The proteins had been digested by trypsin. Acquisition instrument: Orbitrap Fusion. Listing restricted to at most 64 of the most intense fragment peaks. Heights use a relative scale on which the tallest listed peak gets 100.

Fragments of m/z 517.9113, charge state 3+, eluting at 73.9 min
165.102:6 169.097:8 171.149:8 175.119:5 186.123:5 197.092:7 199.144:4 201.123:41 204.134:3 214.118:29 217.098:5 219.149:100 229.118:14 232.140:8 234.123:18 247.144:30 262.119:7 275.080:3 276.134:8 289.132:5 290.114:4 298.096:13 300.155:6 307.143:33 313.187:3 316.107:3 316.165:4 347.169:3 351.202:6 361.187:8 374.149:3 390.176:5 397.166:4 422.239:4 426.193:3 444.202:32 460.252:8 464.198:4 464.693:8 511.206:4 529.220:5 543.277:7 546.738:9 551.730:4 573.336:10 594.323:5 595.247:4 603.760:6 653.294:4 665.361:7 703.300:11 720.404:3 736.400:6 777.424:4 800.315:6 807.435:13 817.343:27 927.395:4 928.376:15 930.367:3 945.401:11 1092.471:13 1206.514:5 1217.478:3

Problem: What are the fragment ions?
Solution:
307.143: y2+ +C[+57.0215]K
444.202: y3+ +H
703.300: y5+ +C[+57.0215]V
817.343: y6+ +N
945.401: y7+ +Q
1092.471: y8+ +F
546.738: y8++
1206.514: y9+ +N
603.760: y9++
653.294: y10++ +V
247.144: b2+ +FV
460.252: b4+ +VN
289.132: y2-H2O+
290.114: y2-NH3+
426.193: y3-H2O+
800.315: y6-NH3+
928.376: y7-NH3+
464.693: y7-NH3++
595.247: y9-NH3++
219.149: a2+
171.149: internal VV-CO
186.123: internal VN-CO
199.144: internal VV
214.118: internal VN
234.123: internal NF-CO
262.119: internal NF
275.080: internal NC[+57.0215]
276.134: internal FQ
298.096: internal HC[+57.0215]
313.187: internal VVN
361.187: internal VNF
374.149: internal NC[+57.0215]V
390.176: internal NFQ
397.166: internal C[+57.0215]VH
511.206: internal NC[+57.0215]VH

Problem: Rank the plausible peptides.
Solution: FVVNFQNC[+57.0215]VHC[+57.0215]K
Estimated confidence: secure

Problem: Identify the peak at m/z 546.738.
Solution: m/z 546.738, ion y8++, the last 8 residues (FQNCVHCK), charge 2+.

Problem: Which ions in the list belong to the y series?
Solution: y2, y3, y5, y6, y7, y8, y9 and y10.

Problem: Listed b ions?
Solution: b2 and b4.